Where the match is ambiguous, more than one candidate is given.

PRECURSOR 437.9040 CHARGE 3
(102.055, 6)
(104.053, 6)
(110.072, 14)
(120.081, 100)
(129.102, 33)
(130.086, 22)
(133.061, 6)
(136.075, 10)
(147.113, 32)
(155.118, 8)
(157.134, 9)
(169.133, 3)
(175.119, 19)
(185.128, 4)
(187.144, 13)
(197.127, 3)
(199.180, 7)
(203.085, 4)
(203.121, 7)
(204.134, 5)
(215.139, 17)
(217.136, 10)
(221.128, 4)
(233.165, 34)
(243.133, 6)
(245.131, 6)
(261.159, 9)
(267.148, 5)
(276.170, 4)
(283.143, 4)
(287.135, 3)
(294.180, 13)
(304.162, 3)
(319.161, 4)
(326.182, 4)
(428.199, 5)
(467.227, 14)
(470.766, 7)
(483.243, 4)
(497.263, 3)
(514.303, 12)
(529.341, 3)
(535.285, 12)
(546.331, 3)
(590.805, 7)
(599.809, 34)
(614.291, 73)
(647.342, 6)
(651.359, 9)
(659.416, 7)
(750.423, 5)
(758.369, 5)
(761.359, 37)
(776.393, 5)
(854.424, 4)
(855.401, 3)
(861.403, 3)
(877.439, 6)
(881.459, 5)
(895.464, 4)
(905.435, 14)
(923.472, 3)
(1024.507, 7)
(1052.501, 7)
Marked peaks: y1 = 147.113, y2 = 294.180, y3²⁺ = 221.128, y7²⁺ = 470.766, y8²⁺ = 535.285, y9²⁺ = 599.809, b2 = 243.133, y1-H2O = 129.102, y1-NH3 = 130.086, y2-H2O = 276.170, y9-H2O²⁺ = 590.805, b7-NH3 = 854.424, a2 = 215.139, Imm-E = 102.055, Imm-F = 120.081
What it could be:
#1 IEELRETFFK: confident, 99%
Mass error: +2.4 ppm; Cleavages seen: 6 of 9; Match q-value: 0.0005; Observed mass: 1310.690 Da; Order not fixed by the main ion series: L4-T7

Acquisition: The sample derives from Maribacter sp. MAR_2009_72. Recorded for this sample: strain: MAR_2009_72 (DSM 29384); material: cells; medium: HaHa_100V with 0.3 g/L casamino acids; treatment: galactose; dose: 2 g/L; time: harvest at OD600 0.25. Digestion enzyme: trypsin. Setup: Q Exactive HF, HCD.